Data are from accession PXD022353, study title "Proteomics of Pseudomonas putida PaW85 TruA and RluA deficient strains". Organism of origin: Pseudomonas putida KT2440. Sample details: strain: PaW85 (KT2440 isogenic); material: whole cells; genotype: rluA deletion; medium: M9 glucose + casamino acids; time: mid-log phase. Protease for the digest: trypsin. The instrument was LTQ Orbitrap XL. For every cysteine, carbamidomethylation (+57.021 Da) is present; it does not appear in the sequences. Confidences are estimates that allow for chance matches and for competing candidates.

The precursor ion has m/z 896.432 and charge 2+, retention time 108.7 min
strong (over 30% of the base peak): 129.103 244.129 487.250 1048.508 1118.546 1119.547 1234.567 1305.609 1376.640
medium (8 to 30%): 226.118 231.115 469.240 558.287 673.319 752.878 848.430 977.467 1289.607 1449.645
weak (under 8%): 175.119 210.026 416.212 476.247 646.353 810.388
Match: TADKAADAAEAMGITAER
Est. probability: 0.99
Modified residues: none | Elemental formula: C72H122N22O29S | Calculated monoisotopic mass: 1790.8469 Da | Intensity explained: 77% | Bonds covered: 12 of 17 | Source protein: Acetyl-coenzyme A carboxylase carboxyl transferase subunit alpha (accA, Q88MG4) | Protein positions: 237-254 | Organism: Pseudomonas putida | Neutral mass: 1790.849 Da
Peak labels: y13 1305.609; y11 1119.547; y14 1376.640; y12 1234.567; y10 1048.508; int DK 244.129; b5 487.250; y9 977.467; b6 558.287; b7 673.319; b5-18 469.240; y8 848.430; y15^2+ 752.878; y4 476.247; y16^2+ 810.388; y1 175.119; y6 646.353; b4 416.212